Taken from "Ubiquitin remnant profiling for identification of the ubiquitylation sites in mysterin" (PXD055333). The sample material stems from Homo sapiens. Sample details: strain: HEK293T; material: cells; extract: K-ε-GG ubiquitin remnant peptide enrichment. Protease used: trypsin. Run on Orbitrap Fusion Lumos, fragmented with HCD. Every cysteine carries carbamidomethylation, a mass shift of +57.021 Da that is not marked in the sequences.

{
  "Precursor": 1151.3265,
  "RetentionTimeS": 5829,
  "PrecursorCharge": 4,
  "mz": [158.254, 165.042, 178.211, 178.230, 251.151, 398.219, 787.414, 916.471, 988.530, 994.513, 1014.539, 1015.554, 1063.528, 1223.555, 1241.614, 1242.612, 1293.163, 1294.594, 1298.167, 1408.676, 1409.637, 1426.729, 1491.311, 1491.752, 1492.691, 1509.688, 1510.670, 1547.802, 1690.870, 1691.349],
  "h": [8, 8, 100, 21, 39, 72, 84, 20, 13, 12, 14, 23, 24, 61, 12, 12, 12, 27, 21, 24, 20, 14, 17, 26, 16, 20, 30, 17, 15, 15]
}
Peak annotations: {"y7+": 787.41, "y9+": 1063.53, "y10+": 1223.56, "y11+": 1294.59, "y13+": 1509.69, "b2+": 251.15, "b3+": 398.22, "b9+": 1014.54}
Match: IHFPLATYAPVISAEK(gg)AYHEQLSVAEITNACFEPANQMVK (confidence 60%)
Neutral mass: 4601.277 Da